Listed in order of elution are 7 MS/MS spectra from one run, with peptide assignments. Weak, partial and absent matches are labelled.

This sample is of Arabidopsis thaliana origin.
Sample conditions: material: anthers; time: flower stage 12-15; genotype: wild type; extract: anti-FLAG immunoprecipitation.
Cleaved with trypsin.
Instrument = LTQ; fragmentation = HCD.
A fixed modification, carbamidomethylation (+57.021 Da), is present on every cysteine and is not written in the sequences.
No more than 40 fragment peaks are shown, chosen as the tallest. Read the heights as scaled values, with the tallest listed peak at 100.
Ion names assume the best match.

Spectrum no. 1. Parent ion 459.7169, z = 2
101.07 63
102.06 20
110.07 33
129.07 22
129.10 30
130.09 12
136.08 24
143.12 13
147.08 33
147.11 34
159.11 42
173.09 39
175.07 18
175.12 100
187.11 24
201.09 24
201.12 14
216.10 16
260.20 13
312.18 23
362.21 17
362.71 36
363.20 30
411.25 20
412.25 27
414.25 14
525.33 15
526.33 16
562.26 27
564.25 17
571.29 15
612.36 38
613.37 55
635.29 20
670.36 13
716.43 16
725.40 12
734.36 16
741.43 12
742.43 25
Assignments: 175.12 -> y1, 562.26 -> y5, 102.06 -> a1, 216.10 -> a3
Top candidate: EGGLGENSR
How sure: toss-up
Alternatives: none close
Neutral mass: 917.419 Da

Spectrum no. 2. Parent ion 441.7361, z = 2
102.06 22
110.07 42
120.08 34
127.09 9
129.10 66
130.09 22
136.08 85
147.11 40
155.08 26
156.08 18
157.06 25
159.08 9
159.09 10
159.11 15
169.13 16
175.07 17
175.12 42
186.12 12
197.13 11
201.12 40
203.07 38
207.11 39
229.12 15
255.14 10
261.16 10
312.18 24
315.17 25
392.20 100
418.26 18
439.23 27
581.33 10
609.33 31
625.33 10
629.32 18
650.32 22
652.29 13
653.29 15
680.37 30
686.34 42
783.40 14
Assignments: 392.20 -> y7++, 686.34 -> y6, 175.12 -> y1, 315.17 -> y5++, 102.06 -> E immonium, 629.32 -> y5, 169.13 -> a2, 783.40 -> y7, 197.13 -> b2
Top candidate: VPGPEVER
How sure: likely
Alternatives: none close
Neutral mass: 881.458 Da

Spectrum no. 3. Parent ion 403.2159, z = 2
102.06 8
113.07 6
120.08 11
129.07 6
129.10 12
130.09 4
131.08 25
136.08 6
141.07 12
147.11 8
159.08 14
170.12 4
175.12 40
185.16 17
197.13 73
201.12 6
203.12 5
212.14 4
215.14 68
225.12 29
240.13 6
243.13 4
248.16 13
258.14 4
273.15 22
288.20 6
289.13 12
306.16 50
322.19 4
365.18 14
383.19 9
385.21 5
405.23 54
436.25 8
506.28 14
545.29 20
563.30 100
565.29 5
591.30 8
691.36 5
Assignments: 563.30 -> y5, 215.14 -> a2, 405.23 -> y3, 306.16 -> y2, 175.12 -> y1, 225.12 -> b2-H2O, 131.08 -> internal GT-CO, 273.15 -> y5-H2O++, 545.29 -> y5-H2O, 506.28 -> y4, 159.08 -> internal GT, 141.07 -> internal GT-H2O, 289.13 -> y2-NH3, 383.19 -> b4-H2O, 102.06 -> a1, 240.13 -> internal GTV-H2O, 201.12 -> internal TV, 258.14 -> internal GTV, 243.13 -> b2
Top candidate: ELGTVMR
How sure: very likely
Alternatives: none close
PTMs: none | Mass error: +1.1 ppm | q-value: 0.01 | Neutral mass: 804.417 Da

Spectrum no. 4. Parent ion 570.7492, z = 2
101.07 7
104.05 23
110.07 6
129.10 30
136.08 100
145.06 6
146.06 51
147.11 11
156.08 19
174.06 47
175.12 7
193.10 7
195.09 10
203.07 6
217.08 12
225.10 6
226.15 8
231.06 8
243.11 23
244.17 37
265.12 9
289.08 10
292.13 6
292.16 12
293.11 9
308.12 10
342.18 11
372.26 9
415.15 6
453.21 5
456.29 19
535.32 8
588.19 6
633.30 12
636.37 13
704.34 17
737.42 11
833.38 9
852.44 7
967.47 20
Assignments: none
Top candidate: unassigned
Neutral mass: 1139.484 Da

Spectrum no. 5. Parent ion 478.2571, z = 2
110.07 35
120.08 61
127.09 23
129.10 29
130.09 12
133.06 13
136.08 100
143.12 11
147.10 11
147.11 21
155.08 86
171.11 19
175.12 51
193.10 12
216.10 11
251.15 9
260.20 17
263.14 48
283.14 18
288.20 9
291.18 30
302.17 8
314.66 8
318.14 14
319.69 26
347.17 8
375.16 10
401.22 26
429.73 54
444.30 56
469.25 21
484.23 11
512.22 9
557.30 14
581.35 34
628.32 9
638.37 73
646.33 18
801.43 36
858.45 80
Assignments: none
Top candidate: no confident match
Neutral mass: 954.500 Da

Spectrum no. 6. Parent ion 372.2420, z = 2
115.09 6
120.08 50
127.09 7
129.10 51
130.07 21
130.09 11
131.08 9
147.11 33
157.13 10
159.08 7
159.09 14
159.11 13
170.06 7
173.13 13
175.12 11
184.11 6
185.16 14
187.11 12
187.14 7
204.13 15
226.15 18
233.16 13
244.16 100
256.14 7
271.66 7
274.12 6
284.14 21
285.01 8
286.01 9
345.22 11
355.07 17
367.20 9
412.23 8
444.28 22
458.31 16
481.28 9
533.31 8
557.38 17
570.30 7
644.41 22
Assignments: 644.41 -> y6, 557.38 -> y5, 458.31 -> y4, 159.11 -> a2, 187.11 -> b2, 175.12 -> y1, 345.22 -> y3
Top candidate: VSVLGLR
How sure: very likely
Alternatives: none close
PTMs: none | Mass error: -0.9 ppm | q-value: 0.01 | Neutral mass: 742.469 Da

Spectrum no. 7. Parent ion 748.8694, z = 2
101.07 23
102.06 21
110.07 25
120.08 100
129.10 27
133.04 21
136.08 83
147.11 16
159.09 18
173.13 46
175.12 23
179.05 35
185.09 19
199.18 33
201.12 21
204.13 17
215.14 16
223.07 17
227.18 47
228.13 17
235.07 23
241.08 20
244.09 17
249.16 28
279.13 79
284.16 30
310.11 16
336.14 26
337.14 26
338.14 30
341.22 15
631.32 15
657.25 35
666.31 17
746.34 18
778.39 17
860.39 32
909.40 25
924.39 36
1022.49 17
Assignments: 136.08 -> Y immonium, 657.25 -> y6, 284.16 -> b3-H2O, 185.09 -> b2-H2O, 223.07 -> y2, 310.11 -> y3
Top candidate: TTVINLPTPSYSM[Oxidation]G
How sure: long shot
Alternatives: QLM[Oxidation]ELAFGLEDSK (long shot)
Neutral mass: 1495.724 Da